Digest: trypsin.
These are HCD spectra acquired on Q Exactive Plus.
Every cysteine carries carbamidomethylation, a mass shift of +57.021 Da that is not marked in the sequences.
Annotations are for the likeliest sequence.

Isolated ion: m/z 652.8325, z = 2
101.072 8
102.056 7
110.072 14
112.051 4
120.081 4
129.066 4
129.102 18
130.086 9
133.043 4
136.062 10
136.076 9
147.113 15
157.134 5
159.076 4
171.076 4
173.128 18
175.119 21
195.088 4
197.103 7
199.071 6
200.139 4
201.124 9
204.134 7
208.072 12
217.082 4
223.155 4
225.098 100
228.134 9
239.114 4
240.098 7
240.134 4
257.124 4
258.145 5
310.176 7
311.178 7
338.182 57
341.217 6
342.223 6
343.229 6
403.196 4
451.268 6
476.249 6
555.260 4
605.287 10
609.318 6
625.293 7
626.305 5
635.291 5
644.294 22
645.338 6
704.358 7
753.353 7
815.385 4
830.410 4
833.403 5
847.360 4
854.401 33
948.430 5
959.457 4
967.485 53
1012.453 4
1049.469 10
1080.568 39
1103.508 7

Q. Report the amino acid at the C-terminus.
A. R, arginine.

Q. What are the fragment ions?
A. {"y1+ +R": 175.119, "y5+": 625.293, "y6+ +Q": 753.353, "y7+ +T": 854.401, "y8+ +I": 967.485, "y9+ +I": 1080.568, "y10++ +H": 609.318, "b2+ +SH": 225.098, "b3+ +I": 338.182, "b4+ +I": 451.268, "a2+": 197.103, "int SA": 159.076, "immonium Q": 101.072, "immonium E": 102.056, "immonium H": 110.072, "immonium Y": 136.076}

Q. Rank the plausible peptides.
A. SHIITQSAYER
Conf.: 99%
Probable co-eluting peptide: QQTDEVESVDR, 2+, precursor 653.30. Ions: b2+ 257.124, y4+ 476.249, y5+ 605.287, y6+ 704.358, y7+ 833.403, y8+ 948.430, y9+ 1049.469